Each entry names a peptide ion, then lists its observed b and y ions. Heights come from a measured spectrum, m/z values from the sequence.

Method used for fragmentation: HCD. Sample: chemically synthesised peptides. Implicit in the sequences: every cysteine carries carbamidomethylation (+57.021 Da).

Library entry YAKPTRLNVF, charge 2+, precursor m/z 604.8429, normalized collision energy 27
[166.086, 12] "y1"
[235.108, 6] "b2"
[265.155, 2] "y2"
[363.203, 5] "b3"
[423.745, 3] "y7^2+"
[460.255, 1] "b4"
[472.769, 9] "b8^2+"
[487.793, 43] "y8^2+"
[522.303, 52] "b9^2+"
[523.311, 7] "y9^2+"
[648.383, 1] "y5"
[717.404, 1] "b6"
[749.430, 2] "y6"
[846.483, 100] "y7"
[944.531, 3] "b8"
[974.578, 8] "y8"
[1043.600, 3] "b9"
[1045.615, 2] "y9"

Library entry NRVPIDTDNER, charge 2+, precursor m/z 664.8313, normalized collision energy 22
[175.119, 19] "y1"
[370.220, 12] "b3"
[418.204, 40] "y3"
[634.279, 97] "y5"
[695.383, 100] "b6"
[911.458, 37] "b8"
[959.443, 19] "y8"
[1058.511, 8] "y9"
[1154.544, 17] "b10"

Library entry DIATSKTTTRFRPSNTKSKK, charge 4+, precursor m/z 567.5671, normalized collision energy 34
[147.113, 18] "y1"
[229.118, 20] "b2"
[275.208, 3] "y2"
[300.155, 5] "b3"
[362.240, 2] "y3"
[551.313, 2] "y14^3+"
[594.011, 3] "y15^3+"
[616.330, 1] "b6"
[623.022, 13] "y16^3+"
[636.010, 1] "b17^3+"
[656.704, 34] "y17^3+"
[680.383, 100] "y18^3+"
[707.719, 2] "b19^3+"

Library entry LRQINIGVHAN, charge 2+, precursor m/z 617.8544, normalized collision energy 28
[133.061, 11] "y1"
[204.098, 2] "y2"
[270.192, 2] "b2"
[341.157, 37] "y3"
[398.245, 4] "b7^2+"
[398.251, 4] "b3"
[440.225, 3] "y4"
[447.780, 3] "b8^2+"
[497.247, 9] "y5"
[511.335, 4] "b4"
[516.309, 100] "b9^2+"
[551.828, 70] "b10^2+"
[610.331, 5] "y6"
[625.378, 5] "b5"
[724.374, 3] "y7"
[738.462, 9] "b6"
[795.484, 7] "b7"
[894.552, 62] "b8"
[965.516, 2] "y9"
[1031.611, 2] "b9"

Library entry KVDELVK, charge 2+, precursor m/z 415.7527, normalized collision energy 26
[147.113, 99] "y1"
[246.181, 29] "y2"
[472.240, 8] "b4"
[488.308, 10] "y4"
[585.324, 11] "b5"
[603.335, 87] "y5"
[684.393, 26] "b6"
[702.403, 100] "y6"

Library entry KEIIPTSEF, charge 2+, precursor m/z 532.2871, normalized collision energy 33
[166.086, 100] "y1"
[258.145, 27] "b2"
[291.186, 2] "b5^2+"
[295.129, 7] "y2"
[371.229, 40] "b3"
[382.161, 9] "y3"
[483.209, 5] "y4"
[484.313, 98] "b4"
[580.261, 66] "y5"
[581.366, 3] "b5"
[682.413, 13] "b6"
[693.345, 4] "y6"
[769.445, 17] "b7"
[898.488, 24] "b8"